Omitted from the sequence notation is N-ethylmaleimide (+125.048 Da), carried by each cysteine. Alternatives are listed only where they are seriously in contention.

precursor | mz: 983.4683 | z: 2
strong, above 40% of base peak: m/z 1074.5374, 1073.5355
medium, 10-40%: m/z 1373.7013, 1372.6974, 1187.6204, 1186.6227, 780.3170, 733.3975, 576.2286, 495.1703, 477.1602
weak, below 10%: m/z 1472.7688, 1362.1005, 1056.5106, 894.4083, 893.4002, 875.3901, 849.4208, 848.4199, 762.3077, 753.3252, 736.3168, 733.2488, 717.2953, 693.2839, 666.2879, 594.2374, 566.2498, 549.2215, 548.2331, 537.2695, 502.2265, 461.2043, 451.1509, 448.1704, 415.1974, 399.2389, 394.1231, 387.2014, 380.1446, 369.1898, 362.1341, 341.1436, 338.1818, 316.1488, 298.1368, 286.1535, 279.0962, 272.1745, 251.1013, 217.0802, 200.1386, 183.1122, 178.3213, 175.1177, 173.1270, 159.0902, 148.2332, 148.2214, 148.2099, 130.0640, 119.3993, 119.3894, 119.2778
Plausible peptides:
#1 DYDTVWIPQDPQGLYR, secure
Calculated mass: 1964.9268 Da
Matched intensity: 79%
Observed mass: 1964.922 Da
Order not fixed by the main ion series: D1-Y2, P8-Q9, P11-L14
Interpreted peaks:
159.0902	Imm-W
175.1177	y1
217.0802	internal DT
251.1013	a2
279.0962	b2
286.1535	internal VW
298.1368	internal DTV-H2O
316.1488	internal DTV
338.1818	y2
341.1436	internal PQD
362.1341	internal YDT-H2O
369.1898	internal TVW-H2O
380.1446	internal YDT
387.2014	internal TVW
394.1231	b3
399.2389	internal VWI
477.1602	b4-H2O
495.1703	b4
502.2265	internal DTVW
537.2695	y9(2+)
576.2286	b5-H2O
594.2374	b5
733.3975	y6
762.3077	b6-H2O
780.3170	b6
848.4199	y7
875.3901	b7-H2O
893.4002	b7
894.4083	b7 M+1
1056.5106	y9-NH3
1073.5355	y9
1074.5374	y9 M+1
1186.6227	y10
1372.6974	y11

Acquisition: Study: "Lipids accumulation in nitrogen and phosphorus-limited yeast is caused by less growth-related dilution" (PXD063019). The study covers Yarrowia lipolytica and Rhodotorula toruloides. Peptides were generated by digestion with trypsin. Fragmented using HCD.